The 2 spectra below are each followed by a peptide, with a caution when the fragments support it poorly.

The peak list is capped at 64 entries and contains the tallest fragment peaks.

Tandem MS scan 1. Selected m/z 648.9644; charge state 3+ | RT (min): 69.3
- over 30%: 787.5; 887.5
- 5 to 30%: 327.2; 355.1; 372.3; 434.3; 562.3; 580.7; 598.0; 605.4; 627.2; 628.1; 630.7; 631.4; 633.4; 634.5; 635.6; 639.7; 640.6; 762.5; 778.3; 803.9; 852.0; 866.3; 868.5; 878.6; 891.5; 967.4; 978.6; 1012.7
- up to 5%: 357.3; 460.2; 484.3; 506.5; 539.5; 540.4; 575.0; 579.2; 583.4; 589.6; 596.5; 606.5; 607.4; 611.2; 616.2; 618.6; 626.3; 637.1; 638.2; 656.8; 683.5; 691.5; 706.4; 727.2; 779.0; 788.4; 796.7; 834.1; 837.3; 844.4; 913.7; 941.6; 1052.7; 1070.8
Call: [Carbamyl]-QAEPAAQEVSEEAQSEAK (80%)
Neutral mass: 1943.871 Da
Explained peaks: [(787.5, "y15++"), (887.5, "y17++"), (852.0, "y16++"), (978.6, "y9"), (633.4, "y6"), (762.5, "y7"), (355.1, "b3-NH3"), (562.3, "y5"), (372.3, "b3"), (434.3, "y4"), (891.5, "y8"), (868.5, "b8"), (539.5, "y10++"), (484.3, "b9++")]

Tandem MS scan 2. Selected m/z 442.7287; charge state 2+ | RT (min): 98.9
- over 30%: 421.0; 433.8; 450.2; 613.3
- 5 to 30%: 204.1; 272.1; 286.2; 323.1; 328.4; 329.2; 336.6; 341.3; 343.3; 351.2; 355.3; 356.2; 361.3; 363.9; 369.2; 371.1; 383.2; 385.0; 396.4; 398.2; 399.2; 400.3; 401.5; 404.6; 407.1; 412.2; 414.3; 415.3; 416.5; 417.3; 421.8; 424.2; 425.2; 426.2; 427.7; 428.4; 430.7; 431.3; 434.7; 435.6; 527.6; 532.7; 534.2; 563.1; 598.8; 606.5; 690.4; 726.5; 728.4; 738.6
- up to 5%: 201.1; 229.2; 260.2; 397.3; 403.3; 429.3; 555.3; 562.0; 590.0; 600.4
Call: [Carbamyl]-DIYVFGK (80%)
Neutral mass: 883.443 Da
Explained peaks: [(433.8, "prec-H2O++"), (613.3, "y5"), (450.2, "y4"), (726.5, "y6"), (534.2, "b4"), (272.1, "b2"), (351.2, "y3"), (407.1, "a3"), (363.9, "y6++"), (204.1, "y2")]

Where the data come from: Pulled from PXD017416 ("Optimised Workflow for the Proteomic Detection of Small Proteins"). In terms of species, the sample is from Bacillus subtilis subsp. subtilis str. 168. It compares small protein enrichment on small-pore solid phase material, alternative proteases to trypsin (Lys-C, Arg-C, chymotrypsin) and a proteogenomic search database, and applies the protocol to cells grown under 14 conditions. Cells sonicated; optional small-protein enrichment on 8.5 nm pore styrene-divinylbenzene resin; TCEP/iodoacetamide; digestion with trypsin, Lys-C or Arg-C (RapiGest in main experiment); C18 tips; nanoLC C18 20 cm; top20 CID on Orbitrap Elite or top10 HCD on Q Exactive. Sample details: strain: 168 trp+; material: cells; extract: Lys-C digest; method: LTQ Orbitrap Elite, CID. The protein sample was treated with trypsin for digestion. The method of fragmentation was CID. Fragment m/z values are accurate only to about 0.5.